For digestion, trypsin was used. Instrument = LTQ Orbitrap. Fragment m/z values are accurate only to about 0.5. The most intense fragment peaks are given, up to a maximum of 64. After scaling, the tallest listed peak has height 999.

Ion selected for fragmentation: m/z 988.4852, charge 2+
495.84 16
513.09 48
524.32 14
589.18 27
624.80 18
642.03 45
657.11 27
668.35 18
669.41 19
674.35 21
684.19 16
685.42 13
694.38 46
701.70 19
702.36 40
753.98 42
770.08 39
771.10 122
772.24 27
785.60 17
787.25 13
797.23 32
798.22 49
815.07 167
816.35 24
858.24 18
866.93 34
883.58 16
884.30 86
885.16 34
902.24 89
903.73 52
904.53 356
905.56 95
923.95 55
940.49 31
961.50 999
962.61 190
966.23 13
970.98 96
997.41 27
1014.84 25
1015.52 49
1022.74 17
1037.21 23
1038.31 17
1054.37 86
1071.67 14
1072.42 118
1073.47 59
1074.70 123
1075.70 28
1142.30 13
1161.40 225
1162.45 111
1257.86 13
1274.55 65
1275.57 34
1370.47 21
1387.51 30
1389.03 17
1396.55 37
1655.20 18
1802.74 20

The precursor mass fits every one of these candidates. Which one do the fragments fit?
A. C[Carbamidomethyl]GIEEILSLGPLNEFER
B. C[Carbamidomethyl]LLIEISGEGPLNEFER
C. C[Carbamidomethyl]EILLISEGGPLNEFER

Option A, C[Carbamidomethyl]GIEEILSLGPLNEFER. Matched b and y ions per candidate: 14 for A, 7 for B and 8 for C.

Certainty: very high, 99%
Assigned peaks: 961.50 is y(8); 904.53 is y(7); 1161.40 is y(10); 962.61 is y(8) 13C; 1074.70 is y(9); 1072.42 is b(10); 1162.45 is y(10) 13C; 905.56 is y(7) 13C; 902.24 is b(8); 884.30 is b(8)-H2O; 1054.37 is b(10)-H2O; 1274.55 is y(11); 1073.47 is b(10) 13C; 1015.52 is b(9); 694.38 is y(5); 702.36 is b(6); 1396.55 is b(13); 885.16 is b(8)-H2O 13C; 1275.57 is y(11) 13C; 797.23 is b(7)-H2O; 1075.70 is y(9) 13C; 997.41 is b(9)-H2O; 589.18 is b(5); 674.35 is a(6)